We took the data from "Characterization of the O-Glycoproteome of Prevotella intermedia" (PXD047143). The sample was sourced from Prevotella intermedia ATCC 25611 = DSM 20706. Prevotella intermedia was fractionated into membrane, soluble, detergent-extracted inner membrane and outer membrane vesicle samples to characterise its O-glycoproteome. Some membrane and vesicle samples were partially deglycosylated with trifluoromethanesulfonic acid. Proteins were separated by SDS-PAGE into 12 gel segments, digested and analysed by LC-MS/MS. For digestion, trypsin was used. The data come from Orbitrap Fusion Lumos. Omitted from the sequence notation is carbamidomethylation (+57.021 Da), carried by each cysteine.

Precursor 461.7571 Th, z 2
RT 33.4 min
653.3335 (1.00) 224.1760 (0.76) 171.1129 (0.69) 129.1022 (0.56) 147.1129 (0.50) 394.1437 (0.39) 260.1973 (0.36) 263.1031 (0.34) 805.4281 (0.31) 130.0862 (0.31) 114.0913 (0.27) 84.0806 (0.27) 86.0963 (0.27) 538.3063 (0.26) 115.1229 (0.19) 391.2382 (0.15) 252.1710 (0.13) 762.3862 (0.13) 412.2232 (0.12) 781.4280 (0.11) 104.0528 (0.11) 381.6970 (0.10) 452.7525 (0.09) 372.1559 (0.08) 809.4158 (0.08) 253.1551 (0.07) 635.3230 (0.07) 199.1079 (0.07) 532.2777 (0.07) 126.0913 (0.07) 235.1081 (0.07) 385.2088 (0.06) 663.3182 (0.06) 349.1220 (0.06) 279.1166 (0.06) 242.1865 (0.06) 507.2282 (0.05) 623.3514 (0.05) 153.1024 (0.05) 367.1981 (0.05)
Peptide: (+42.01)-VKDFMLK (90%)
Elemental formula: C43H71N9O11S
Calculated monoisotopic mass: 921.4994 Da
Intensity explained: 67%
Backbone bonds with an ion: 6 of 6
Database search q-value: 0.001
Measured neutral mass: 921.500 Da
Stretches of unproven order: none
Marked peaks: 653.33 y5, 129.10 y1-H2O, 147.11 y1, 394.14 int. DFM, 260.20 y2, 263.10 int. DF, 130.09 y1-NH3, 114.09 a1, 84.08 immonium K-NH3, 86.10 immonium L/I, 538.31 y4, 391.24 y3, 252.17 b2-H2O, 781.43 y6, 104.05 immonium M, 452.75 parent-H2O^2, 253.16 b2-NH3, 635.32 y5-H2O, 532.28 b4, 235.11 int. DF-CO, 385.21 b3, 663.32 b5, 279.12 int. FM, 242.19 a2, 507.23 int. DFML, 367.20 b3-H2O